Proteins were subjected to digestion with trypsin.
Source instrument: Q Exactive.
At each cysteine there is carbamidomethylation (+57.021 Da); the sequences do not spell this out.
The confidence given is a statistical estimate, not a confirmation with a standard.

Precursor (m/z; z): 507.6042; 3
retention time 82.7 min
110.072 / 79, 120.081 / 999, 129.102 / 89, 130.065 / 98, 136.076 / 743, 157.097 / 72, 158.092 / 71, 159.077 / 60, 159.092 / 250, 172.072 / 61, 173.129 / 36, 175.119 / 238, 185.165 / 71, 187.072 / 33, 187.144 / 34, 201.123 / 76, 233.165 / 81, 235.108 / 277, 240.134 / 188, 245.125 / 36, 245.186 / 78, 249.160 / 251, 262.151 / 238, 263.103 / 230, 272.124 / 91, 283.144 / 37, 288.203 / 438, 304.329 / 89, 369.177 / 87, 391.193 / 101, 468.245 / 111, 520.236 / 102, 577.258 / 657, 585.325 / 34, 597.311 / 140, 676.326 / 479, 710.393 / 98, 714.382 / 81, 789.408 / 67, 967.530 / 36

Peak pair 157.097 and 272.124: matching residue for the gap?
Gap 115.027: aspartate (D), residue mass 115.027.

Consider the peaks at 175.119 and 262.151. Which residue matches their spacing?
Observed difference: 87.032. Matching residue: serine (S). Residue mass: 87.032.

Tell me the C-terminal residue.
R, that is, arginine.

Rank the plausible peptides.
VGDLTVFIVGEESR
Match confidence: 99%
Close rivals: none

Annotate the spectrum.
120.081 imm(F), 129.102 a2, 157.097 b2, 158.092 y1-NH3, 159.077 GE-CO internal, 173.129 TV-CO internal, 175.119 y1, 187.072 GE internal, 201.123 TV internal, 245.125 y2-NH3, 262.151 y2, 272.124 b3, 391.193 y3, 468.245 b5-H2O, 520.236 y4, 577.258 y5, 585.325 b6, 676.326 y6, 714.382 b7-H2O, 789.408 y7

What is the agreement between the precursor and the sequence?
The mass error is +1.7 ppm, as the calculated m/z is 507.6034.